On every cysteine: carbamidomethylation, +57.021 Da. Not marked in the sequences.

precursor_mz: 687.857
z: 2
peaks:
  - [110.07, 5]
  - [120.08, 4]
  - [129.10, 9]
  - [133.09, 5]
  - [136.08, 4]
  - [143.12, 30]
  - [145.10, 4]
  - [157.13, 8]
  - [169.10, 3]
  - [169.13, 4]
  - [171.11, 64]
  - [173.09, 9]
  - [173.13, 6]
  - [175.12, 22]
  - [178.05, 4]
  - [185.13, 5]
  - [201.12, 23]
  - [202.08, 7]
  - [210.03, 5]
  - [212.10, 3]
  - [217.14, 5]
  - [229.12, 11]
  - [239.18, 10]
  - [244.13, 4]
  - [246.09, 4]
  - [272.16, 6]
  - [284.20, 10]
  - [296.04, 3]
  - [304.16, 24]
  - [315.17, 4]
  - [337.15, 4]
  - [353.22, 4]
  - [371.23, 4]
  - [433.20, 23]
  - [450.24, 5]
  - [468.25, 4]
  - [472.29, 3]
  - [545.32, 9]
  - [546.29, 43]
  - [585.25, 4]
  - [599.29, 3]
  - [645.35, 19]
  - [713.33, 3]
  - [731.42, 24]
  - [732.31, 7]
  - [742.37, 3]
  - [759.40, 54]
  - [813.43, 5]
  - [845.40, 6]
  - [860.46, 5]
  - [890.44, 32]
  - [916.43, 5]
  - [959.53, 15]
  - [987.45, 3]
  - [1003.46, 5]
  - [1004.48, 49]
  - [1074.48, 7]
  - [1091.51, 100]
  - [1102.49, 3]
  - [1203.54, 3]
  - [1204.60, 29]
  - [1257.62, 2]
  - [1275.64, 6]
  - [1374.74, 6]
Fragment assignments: 175.12 y1, 304.16 y2, 433.20 y3, 546.29 y4, 645.35 y5, 759.40 y6, 890.44 y7, 1004.48 y8, 1091.51 y9, 1204.60 y10, 1275.64 y11, 171.11 b2, 284.20 b3, 371.23 b4, 742.37 y6-NH3, 987.45 y8-NH3, 1074.48 y9-NH3, 1257.62 y11-H2O, 353.22 b4-H2O, 468.25 b5-NH3, 599.29 b6-NH3, 713.33 b7-NH3, 143.12 a2, 157.13 int(AL-CO), 173.13 int(LS-CO), 185.13 int(AL), 201.12 int(LS), 202.08 int(SN), 246.09 int(NM), 272.16 int(ALS), 315.17 int(LSN)
Best candidate: VALSNMNVIEER, 0.99
Modifications: none; Formula: C57H99N17O20S; Calculated mass: 1373.6973 Da; Explained intensity: 75%; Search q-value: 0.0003; Source protein: Aminopeptidase (NEMVEDRAFT_v1g240852, A7RUV9); Order taken from the database: none

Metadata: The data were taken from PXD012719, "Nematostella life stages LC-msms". The sample was prepared from Nematostella vectensis. Protein digestion was performed with trypsin. MS used: Q Exactive. The software merged each recognised isotope cluster into one peak at charge 1.